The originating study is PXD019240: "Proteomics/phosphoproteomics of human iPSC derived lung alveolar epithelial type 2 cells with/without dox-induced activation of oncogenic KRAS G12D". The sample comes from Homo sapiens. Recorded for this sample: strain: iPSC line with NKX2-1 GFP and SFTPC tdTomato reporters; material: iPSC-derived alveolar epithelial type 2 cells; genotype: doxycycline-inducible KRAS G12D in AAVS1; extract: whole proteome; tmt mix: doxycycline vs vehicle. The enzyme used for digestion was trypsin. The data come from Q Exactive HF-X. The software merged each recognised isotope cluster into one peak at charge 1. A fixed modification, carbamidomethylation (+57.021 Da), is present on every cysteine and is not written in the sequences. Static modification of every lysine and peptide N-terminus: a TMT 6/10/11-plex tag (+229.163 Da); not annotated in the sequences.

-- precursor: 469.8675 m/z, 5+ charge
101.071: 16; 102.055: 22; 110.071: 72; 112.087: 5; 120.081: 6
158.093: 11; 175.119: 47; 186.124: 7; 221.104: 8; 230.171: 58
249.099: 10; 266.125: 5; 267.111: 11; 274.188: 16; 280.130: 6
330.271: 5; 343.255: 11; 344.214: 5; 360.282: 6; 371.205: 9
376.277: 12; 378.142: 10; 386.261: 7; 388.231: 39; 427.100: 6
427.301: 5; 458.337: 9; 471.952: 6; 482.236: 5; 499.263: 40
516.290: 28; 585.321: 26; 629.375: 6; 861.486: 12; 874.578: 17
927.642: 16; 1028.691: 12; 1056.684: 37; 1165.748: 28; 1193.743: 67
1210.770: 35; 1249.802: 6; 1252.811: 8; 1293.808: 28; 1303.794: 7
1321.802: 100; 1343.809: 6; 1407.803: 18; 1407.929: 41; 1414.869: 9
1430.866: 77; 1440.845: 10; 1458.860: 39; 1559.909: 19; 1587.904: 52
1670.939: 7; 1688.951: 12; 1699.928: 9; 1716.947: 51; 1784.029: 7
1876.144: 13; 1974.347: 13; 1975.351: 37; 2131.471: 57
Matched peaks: [(1321.802, "b7"), (1430.866, "a8"), (110.071, "imm(H)"), (1193.743, "b6"), (230.171, "whole tag"), (1587.904, "b9"), (1716.947, "b10"), (175.119, "y1"), (499.263, "y4-17"), (1458.860, "b8"), (388.231, "y3"), (1056.684, "b5"), (1293.808, "a7"), (1165.748, "a6"), (516.290, "y4"), (102.055, "imm(E)"), (1559.909, "a9"), (101.071, "imm(Q)"), (274.188, "y2"), (927.642, "b4"), (1688.951, "a10"), (1028.691, "a5"), (343.255, "b1"), (267.111, "int(EH)"), (158.093, "y1-17"), (1440.845, "b8-18"), (249.099, "int(EH-18)"), (371.205, "y3-17"), (1699.928, "b10-17"), (1303.794, "b7-18"), (629.375, "y5"), (266.125, "int(HQ)"), (112.087, "imm(R-17)")]
Putative peptide: LQVKEHQHEEIQNVR
Estimated confidence: confident, 99%
Modifications: only the fixed ones
Calculated monoisotopic mass: 2344.3017 Da
Intensity explained: 70%
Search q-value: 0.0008
Protein match: Atlastin-3 (ATL3, Q6DD88)
Residues: 236-250